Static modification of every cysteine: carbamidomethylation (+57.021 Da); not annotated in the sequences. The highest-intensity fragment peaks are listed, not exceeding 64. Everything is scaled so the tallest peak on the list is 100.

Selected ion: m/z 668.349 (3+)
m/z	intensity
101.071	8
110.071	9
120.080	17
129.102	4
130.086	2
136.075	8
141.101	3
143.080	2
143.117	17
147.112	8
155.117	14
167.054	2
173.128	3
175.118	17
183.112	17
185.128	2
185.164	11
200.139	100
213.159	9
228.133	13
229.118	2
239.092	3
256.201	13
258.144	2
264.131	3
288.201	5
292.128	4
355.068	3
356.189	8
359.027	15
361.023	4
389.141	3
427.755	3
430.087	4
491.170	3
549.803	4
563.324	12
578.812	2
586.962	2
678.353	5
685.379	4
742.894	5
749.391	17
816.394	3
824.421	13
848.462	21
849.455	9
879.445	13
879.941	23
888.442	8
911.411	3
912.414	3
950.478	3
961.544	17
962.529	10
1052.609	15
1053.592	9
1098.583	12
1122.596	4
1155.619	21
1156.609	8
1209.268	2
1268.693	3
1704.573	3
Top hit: NIQYDTLGHLVADQFIR
Probability correct: 99%
Molecular formula: C90H139N25O27; Calculated monoisotopic mass: 2002.0272 Da; Explained intensity: 66%; Cleavages seen: 14 of 16; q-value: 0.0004; Organism: Dictyostelium discoideum
Annotation:
  101.071 imm. Q
  110.071 imm. H
  120.080 imm. F
  136.075 imm. Y
  175.118 y1
  185.164 int. LV-CO
  200.139 a2
  213.159 int. LV
  228.133 b2
  264.131 int. QY-CO
  288.201 y2
  292.128 int. QY
  356.189 b3
  549.803 y9²⁺
  563.324 y4
  678.353 y5
  685.379 y12²⁺
  742.894 y13²⁺
  749.391 y6
  824.421 y14²⁺
  848.462 y7
  879.445 y15-H2O²⁺
  879.941 y15-NH3²⁺
  888.442 y15²⁺
  961.544 y8
  1098.583 y9
  1155.619 y10
  1268.693 y11

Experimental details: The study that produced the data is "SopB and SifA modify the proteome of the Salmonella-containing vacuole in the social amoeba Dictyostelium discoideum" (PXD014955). The study covers Dictyostelium discoideum and Salmonella enterica subsp. enterica serovar Typhimurium str. 14028S. Conditions of this sample: fraction: gel slice 3. The digesting enzyme was trypsin. Which instrument and fragmentation? Q Exactive and HCD.